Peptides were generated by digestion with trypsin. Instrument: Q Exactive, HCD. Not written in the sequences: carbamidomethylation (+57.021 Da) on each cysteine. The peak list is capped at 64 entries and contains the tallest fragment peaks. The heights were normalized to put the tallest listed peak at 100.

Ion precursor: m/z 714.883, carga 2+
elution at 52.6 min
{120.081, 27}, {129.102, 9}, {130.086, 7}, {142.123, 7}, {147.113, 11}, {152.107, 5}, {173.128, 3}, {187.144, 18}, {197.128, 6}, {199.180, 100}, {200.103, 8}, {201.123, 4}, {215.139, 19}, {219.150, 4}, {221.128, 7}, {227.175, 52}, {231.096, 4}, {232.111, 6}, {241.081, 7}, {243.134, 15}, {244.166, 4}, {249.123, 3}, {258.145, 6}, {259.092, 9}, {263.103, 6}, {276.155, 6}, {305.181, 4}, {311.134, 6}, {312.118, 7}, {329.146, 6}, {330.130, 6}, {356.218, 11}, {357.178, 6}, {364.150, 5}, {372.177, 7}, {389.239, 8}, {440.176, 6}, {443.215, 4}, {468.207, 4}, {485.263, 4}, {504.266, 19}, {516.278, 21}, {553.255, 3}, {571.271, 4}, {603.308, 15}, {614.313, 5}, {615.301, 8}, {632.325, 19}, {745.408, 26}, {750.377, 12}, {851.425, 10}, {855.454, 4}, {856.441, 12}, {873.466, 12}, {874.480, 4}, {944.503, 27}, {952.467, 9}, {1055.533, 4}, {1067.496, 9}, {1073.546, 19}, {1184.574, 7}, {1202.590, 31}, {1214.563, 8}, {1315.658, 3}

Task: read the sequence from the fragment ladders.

The 2+ precursor at m/z 714.883 corresponds to a neutral mass of 1427.751 Da.

The y ladder begins at 19.018 (water plus a proton) and is read from the C-terminus:
y1 147.113: +128.095 = K
y2 276.155: +129.042 = E
y3 389.239: +113.084 = L/I
y4 504.266: +115.027 = D
y5 632.325: +128.059 = Q
y6 745.408: +113.083 = L/I
y7 873.466: +128.058 = Q
y8 944.503: +71.037 = A
y9 1073.546: +129.043 = E
y10 1202.590: +129.044 = E
Last y ion to MH+: 226.17 = tentatively L/I + L/I

b fragments, read from the N-terminus, starting with one proton (1.007):
b2 227.175: +226.168 = tentatively L/I + L/I
b3 356.218: +129.043 = E
b4 485.263: +129.045 = E

Sequence with mass gaps: [226.168 Da]EEAQLQDLEK. Leu and Ile weigh the same, so both are written L.

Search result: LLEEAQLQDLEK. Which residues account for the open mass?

- LL: calculated 226.168, observed 226.168
Total: 1427.751 Da calculated, 1427.751 Da from the precursor.

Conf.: secure
What each peak is: 129.10 y1-18; 130.09 y1-17; 147.11 y1; 199.18 a2; 200.10 internal AQ; 227.18 b2; 231.10 internal EE-28; 241.08 internal EE-18; 243.13 internal LE; 258.15 y2-18; 259.09 internal EE; 276.16 y2; 311.13 internal EAQ-18; 312.12 internal EEA-18; 329.15 internal EAQ; 330.13 internal EEA; 356.22 b3; 357.18 internal LQD; 372.18 internal LEE; 389.24 y3; 443.22 internal LEEA; 485.26 b4; 504.27 y4; 614.31 y5-18; 615.30 y5-17; 632.33 y5; 745.41 y6; 855.45 y7-18; 856.44 y7-17; 873.47 y7; 944.50 y8; 1055.53 y9-18; 1073.55 y9; 1184.57 y10-18; 1202.59 y10
Probably mixed in: LTFDTTFSPNTGK (2+, m/z 714.85): 215.14 b2; 305.18 y3; 516.28 y5; 603.31 y6; 750.38 y7; 851.43 y8; 952.47 y9; 1067.50 y10; 1214.56 y11